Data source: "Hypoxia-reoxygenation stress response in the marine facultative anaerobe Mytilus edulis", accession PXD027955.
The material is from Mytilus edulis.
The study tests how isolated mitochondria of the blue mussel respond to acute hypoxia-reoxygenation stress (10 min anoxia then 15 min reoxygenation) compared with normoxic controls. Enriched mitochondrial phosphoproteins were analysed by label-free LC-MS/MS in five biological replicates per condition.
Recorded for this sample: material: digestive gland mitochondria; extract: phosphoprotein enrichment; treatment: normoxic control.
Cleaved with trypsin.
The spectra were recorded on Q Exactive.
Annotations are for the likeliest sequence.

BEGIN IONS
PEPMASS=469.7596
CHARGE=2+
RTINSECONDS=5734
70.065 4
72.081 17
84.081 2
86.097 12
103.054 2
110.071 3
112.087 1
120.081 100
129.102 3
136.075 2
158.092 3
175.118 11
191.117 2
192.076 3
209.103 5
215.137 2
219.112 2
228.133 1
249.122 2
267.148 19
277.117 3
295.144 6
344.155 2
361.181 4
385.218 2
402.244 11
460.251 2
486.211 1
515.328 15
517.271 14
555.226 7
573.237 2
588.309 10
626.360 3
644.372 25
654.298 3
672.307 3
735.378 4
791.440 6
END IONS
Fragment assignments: 175.118 (y(1)), 402.244 (y(4)), 515.328 (y(5)), 644.372 (y(6)), 791.440 (y(7)), 295.144 (b(2)), 158.092 (y(1)-17), 385.218 (y(4)-17), 626.360 (y(6)-18), 267.148 (a(2)), 228.133 (internal LGG), 249.122 (internal FE-28), 277.117 (internal FE), 86.097 (imm. L/I), 112.087 (imm. R-17), 120.081 (imm. F)
Putative IDs:
  FFELGGLR [0.99]
Mods: none
Explained intensity: 69%
Bonds covered: 5 of 7
From protein: Nucleotide exchange factor SIL1 (MEDL_2372, A0A8S3PYT8)
Location: 282-289
Taxon: Mytilus edulis